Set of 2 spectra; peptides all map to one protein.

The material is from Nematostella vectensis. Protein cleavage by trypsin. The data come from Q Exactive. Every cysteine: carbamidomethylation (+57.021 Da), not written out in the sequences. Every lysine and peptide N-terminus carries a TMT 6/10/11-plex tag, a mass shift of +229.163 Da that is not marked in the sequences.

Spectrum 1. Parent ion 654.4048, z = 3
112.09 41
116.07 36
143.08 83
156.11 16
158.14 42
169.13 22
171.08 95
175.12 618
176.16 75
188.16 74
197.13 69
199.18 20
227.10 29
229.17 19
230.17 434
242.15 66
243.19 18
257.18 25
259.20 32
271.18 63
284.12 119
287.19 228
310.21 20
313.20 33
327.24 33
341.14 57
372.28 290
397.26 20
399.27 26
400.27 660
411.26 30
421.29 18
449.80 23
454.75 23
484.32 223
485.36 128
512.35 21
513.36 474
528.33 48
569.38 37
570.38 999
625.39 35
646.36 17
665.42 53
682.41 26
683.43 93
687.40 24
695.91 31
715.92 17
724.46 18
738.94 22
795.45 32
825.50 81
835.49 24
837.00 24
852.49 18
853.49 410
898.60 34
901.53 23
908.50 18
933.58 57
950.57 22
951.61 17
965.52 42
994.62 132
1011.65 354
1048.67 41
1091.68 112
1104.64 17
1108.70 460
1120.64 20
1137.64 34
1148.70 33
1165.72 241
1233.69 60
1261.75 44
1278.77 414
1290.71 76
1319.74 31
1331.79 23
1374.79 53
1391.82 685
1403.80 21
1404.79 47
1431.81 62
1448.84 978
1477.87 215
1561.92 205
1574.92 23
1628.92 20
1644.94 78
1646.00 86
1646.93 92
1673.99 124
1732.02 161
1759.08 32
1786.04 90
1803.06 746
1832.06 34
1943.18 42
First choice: GLIGP[+15.9949]P[+15.9949]GPP[+15.9949]GKPVIR (confidence 90%)
Annotation: 112.09 (imm R-NH3) | 143.08 (internal-GP[+15.9949]-CO) | 169.13 (internal-PV-CO) | 171.08 (internal-GP[+15.9949]) | 175.12 (y1+) | 197.13 (internal-PV) | 227.10 (internal-P[+15.9949]P[+15.9949]) | 230.17 (whole tag) | 259.20 (a1+) | 271.18 (y2-NH3+) | 284.12 (internal-GP[+15.9949]P[+15.9949]) | 287.19 (b1+) | 310.21 (internal-PVI) | 341.14 (internal-GP[+15.9949]P[+15.9949]G) | 372.28 (a2+) | 400.27 (b2+) | 421.29 (y5++) | 449.80 (y6++) | 484.32 (y4+) | 485.36 (a3+) | 513.36 (b3+) | 528.33 (internal-P[+15.9949]GK) | 570.38 (b4+) | 625.39 (internal-PP[+15.9949]GK) | 665.42 (b5-H2O+) | 683.43 (b5+) | 795.45 (internal-P[+15.9949]GPP[+15.9949]GK) | 825.50 (a7+) | 835.49 (b7-H2O+) | 853.49 (b7+) | 898.60 (y6+) | 994.62 (y7-NH3+) | 1011.65 (y7+) | 1091.68 (y8-NH3+) | 1108.70 (y8+) | 1148.70 (y9-NH3+) | 1165.72 (y9+) | 1261.75 (y10-NH3+) | 1278.77 (y10+) | 1374.79 (y11-NH3+) | 1391.82 (y11+) | 1431.81 (y12-NH3+) | 1448.84 (y12+) | 1477.87 (b11+) | 1561.92 (y13+) | 1574.92 (b12+) | 1646.00 (a13+) | 1673.99 (b13+)

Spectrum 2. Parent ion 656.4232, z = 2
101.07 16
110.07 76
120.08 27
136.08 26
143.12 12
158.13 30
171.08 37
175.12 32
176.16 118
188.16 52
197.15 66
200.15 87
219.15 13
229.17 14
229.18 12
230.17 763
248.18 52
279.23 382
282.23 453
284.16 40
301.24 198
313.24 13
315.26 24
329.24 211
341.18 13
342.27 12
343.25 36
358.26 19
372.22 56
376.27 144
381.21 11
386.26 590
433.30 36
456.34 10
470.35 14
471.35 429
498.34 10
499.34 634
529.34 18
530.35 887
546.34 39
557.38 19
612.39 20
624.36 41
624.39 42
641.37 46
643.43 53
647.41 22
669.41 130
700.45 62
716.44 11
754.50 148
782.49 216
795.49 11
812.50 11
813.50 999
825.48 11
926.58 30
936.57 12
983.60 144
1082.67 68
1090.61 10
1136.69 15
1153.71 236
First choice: VGIP[+15.9949]GLPGK (confidence 90%)
Annotation: 171.08 (internal-P[+15.9949]G) | 230.17 (whole tag) | 284.16 (internal-GIP[+15.9949]) | 301.24 (a1+) | 329.24 (b1+) | 341.18 (internal-GIP[+15.9949]G) | 358.26 (a2+) | 376.27 (y1+) | 381.21 (internal-P[+15.9949]GLP) | 386.26 (b2+) | 433.30 (y2+) | 471.35 (a3+) | 499.34 (b3+) | 530.35 (y3+) | 612.39 (b4+) | 643.43 (y4+) | 647.41 (precursor-H2O++) | 669.41 (b5+) | 700.45 (y5+) | 754.50 (a6+) | 782.49 (b6+) | 813.50 (y6+) | 926.58 (y7+) | 936.57 (b8+) | 983.60 (y8+)

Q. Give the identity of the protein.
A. Fibrillar collagen NC1 domain-containing protein (NEMVEDRAFT_v1g205652, A7S288).

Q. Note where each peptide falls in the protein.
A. GLIGPPGPPGKPVIR (129-143), VGIPGLPGK (145-153).

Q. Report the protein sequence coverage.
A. Together they cover 24 out of 1448 residues (2%).